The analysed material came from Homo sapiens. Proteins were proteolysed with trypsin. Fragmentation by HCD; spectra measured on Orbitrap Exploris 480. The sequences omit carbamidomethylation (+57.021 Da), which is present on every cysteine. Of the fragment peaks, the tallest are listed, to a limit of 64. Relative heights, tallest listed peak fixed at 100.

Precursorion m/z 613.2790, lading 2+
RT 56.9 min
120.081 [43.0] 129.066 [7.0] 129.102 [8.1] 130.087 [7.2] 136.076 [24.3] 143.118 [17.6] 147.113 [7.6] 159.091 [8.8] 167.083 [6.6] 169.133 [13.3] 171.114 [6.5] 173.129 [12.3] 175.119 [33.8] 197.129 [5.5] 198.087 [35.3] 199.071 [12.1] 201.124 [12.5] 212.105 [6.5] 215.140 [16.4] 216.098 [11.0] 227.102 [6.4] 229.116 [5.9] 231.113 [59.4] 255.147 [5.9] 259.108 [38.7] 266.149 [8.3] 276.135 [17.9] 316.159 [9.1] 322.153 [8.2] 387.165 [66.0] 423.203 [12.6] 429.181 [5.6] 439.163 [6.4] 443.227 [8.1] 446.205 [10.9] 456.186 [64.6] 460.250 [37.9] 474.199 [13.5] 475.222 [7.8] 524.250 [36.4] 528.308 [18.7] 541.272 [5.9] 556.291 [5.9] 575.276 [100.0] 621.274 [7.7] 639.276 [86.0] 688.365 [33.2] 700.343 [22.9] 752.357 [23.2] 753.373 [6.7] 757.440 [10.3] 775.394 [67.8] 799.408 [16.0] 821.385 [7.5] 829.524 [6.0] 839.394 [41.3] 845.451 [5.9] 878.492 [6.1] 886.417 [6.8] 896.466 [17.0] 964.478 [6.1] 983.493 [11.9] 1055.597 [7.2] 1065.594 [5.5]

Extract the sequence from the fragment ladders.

The precursor ion at m/z 613.2790 carries charge 2+, so its neutral mass is 1224.543 Da.

y series, read from the C-terminus, starting from water plus a proton (19.018):
y1 175.119: +156.101 = R
y2 322.153: +147.034 = M(+15.99)
y3 423.203: +101.050 = T
y4 524.250: +101.047 = T
y5 639.276: +115.026 = D
y6 752.357: +113.081 = L/I
y7 839.394: +87.037 = S
Intact peptide (MH+) less the final y ion: 386.16 = a gap, not read here

b ions, from the N-terminus, starting at a proton (1.007):
b2 259.108: +258.101 = perhaps E + E
b3 387.165: +128.057 = Q
b4 474.199: +87.034 = S

The steps fix (258.101 Da)QSLDTTM[Oxidation]R, where a mass stands for residues that they leave open. Each L may be isoleucine.

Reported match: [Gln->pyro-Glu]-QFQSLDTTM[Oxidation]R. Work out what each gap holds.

The gap of 258.101 is [Gln->pyro-Glu]-QF, calculated 258.100.
The whole peptide comes to 1224.544 Da, against 1224.543 measured.

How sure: confident
Matched peaks:
| m/z | ion |
|---|---|
| 175.12 | y1 |
| 322.15 | y2 |
| 423.20 | y3 |
| 524.25 | y4 |
| 639.28 | y5 |
| 752.36 | y6 |
| 839.39 | y7 |
| 259.11 | b2 |
| 387.17 | b3 |
| 474.20 | b4 |
| 460.25 | y4-CH4SO |
| 575.28 | y5-CH4SO |
| 621.27 | y5-H2O |
| 688.37 | y6-CH4SO |
| 775.39 | y7-CH4SO |
| 821.39 | y7-H2O |
| 475.22 | y8-H2O²⁺ |
| 456.19 | b4-H2O |
| 231.11 | a2 |
| 446.21 | a4 |
| 173.13 | int SL-CO |
| 198.09 | int QS-H2O |
| 201.12 | int SL |
| 216.10 | int QS |
| 229.12 | int LD |
| 276.14 | int FQ |
| 120.08 | imm F |